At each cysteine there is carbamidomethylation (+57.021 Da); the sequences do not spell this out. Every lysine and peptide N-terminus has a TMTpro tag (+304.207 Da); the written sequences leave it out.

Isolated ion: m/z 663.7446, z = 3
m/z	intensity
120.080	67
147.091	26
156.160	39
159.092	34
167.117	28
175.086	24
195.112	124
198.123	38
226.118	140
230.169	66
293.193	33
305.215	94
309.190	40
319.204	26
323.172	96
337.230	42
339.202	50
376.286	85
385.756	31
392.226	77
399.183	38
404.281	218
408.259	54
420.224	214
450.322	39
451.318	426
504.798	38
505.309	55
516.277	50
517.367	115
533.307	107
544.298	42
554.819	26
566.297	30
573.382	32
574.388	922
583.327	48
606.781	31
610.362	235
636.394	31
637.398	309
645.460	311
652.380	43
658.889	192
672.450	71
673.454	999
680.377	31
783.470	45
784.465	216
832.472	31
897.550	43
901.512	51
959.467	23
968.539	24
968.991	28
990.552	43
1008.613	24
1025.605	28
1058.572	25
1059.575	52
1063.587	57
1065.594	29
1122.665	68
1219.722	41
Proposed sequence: VLGVPPPQIFWK
Confidence: firm
Monoisotopic mass: 1988.2108 Da; Share of listed intensity explained: 80%; Bonds covered: 11 of 11; Protein's organism: Homo sapiens
Peak annotations:
120.080	Imm-F
159.092	Imm-W
167.117	int. PP-28
195.112	int. PP
198.123	int. PQ-28
226.118	int. PQ
305.215	intact tag
319.204	y2^2
323.172	int. PPQ
339.202	int. PQI
376.286	a1
404.281	b1
420.224	int. PPPQ
451.318	y1
504.798	y5-17^2
517.367	b2
533.307	int. PPPQI
574.388	b3
583.327	int. PPQIF
610.362	y7^2
637.398	y2
645.460	a4
658.889	y8^2
673.454	b4
680.377	int. PPPQIF
784.465	y3
897.550	y4
1025.605	y5
1122.665	y6
1219.722	y7

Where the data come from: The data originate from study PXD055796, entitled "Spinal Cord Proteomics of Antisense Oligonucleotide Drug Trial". In terms of species, the sample is from Homo sapiens. Post-mortem spinal cord tissue from C9orf72 ALS patients treated with the antisense oligonucleotide BIIB078, untreated C9orf72 ALS cases and controls was profiled by global proteomics to assess target engagement and proteome changes. Samples were TMT-multiplexed in two batches, each fractionated offline by high-pH reversed-phase chromatography. Sample details: run type: fraction series; material: spinal cord tissue; extract: high-pH reversed-phase peptide fraction; fraction: 58. Protein cleavage by trypsin. How were the spectra acquired? On Orbitrap Astral, using HCD.